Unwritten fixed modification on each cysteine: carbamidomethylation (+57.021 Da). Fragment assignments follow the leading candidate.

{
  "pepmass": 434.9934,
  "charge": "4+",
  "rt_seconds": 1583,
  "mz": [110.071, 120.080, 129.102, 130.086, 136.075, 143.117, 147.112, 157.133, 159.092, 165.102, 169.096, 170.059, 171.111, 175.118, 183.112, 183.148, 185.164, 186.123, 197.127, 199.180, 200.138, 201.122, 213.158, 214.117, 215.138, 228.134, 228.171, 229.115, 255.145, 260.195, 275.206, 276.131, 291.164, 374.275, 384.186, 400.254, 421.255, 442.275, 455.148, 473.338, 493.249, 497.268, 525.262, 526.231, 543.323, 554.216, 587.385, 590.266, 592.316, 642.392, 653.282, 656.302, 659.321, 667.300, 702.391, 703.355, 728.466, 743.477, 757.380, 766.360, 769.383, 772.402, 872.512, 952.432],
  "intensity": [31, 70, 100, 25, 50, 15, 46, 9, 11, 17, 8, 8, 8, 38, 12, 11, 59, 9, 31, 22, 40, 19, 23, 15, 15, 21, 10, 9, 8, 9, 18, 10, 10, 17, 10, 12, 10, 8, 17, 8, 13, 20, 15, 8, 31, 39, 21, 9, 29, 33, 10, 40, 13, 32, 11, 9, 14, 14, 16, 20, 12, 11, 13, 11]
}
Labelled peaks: {"y1-H2O": 129.102, "y1": 147.112, "b5": 554.216, "H immonium": 110.071, "y1-NH3": 130.086, "y5": 587.385, "b7": 766.360, "y2": 275.206, "y3": 374.275, "y7": 743.477, "y8": 872.512, "b6": 653.282, "y4": 473.338}
Best candidate: VDDSHVIVEGVNVVKK [0.99]
Mods: none; Theoretical neutral mass: 1735.9468 Da; Bonds covered: 10 of 15; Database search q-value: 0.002; Measured neutral mass: 1735.944 Da; Order taken from the database: V1-H5, G10-V11
Probably co-isolated: VLMSFSGK/2 at m/z 434.73, with b2 213.158, y3 291.164, y5 525.262, y6 656.302, y7 769.383

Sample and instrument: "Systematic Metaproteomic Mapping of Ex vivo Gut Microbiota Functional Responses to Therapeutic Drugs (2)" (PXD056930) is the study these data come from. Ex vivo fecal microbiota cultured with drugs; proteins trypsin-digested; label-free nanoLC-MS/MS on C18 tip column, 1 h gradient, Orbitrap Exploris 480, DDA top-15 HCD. Sample details: organism: human gut metagenome; material: feces (ex vivo cultured gut microbiota). The protease used was trypsin. Acquisition: HCD on Orbitrap Exploris 480.